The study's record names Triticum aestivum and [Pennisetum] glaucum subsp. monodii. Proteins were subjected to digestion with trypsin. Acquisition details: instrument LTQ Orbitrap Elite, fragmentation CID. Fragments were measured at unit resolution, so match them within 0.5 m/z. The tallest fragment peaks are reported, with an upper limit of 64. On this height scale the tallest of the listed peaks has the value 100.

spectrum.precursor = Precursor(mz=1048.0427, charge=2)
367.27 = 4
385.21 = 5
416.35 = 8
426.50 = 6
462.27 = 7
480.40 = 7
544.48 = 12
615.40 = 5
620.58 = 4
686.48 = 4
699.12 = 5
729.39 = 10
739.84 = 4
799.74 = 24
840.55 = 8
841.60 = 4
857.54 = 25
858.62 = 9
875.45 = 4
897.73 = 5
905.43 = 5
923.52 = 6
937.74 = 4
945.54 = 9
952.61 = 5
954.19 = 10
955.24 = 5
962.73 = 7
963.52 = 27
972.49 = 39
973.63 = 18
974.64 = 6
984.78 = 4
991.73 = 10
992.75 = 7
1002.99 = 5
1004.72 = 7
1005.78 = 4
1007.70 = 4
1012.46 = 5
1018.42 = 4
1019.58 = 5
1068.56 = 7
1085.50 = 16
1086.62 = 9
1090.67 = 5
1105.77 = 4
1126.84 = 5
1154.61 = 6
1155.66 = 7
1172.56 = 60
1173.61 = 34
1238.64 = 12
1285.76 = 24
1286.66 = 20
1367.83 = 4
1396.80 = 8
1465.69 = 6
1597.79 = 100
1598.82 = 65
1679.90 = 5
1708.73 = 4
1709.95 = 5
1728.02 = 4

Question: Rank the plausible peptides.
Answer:
#1 IGPTEPSQLSIDQNAQGLAR (secure, 99%)

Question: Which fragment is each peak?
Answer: y4 at 416.35 | b5-18 at 480.40 | y5 at 544.48 | y6 at 615.40 | y7 at 729.39 | y15^2 at 799.74 | y8-17 at 840.55 | y8-17 13C at 841.60 | y8 at 857.54 | y8 13C at 858.62 | b9 at 923.52 | y18-18^2 at 954.19 | y9 at 972.49 | y9 13C at 973.63 | y19^2 at 991.73 | y10-17 at 1068.56 | y10 at 1085.50 | y10 13C at 1086.62 | b11-18 at 1105.77 | y11-18 at 1154.61 | y11-17 at 1155.66 | y11 at 1172.56 | y11 13C at 1173.61 | b12 at 1238.64 | y12 at 1285.76 | y12 13C at 1286.66 | y13-17 at 1396.80 | y15 at 1597.79 | y15 13C at 1598.82 | b16 at 1679.90

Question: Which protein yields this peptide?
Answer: Fructose-bisphosphate aldolase (FBA11, A0A9R1F9P5, Triticum aestivum), residues 149 to 168.

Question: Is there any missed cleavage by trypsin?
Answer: Missed cleavages: none.

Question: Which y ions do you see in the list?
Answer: y4, y5, y6, y7, y8, y9, y10, y11, y12, y15 and y19.

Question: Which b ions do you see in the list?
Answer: b9, b12 and b16.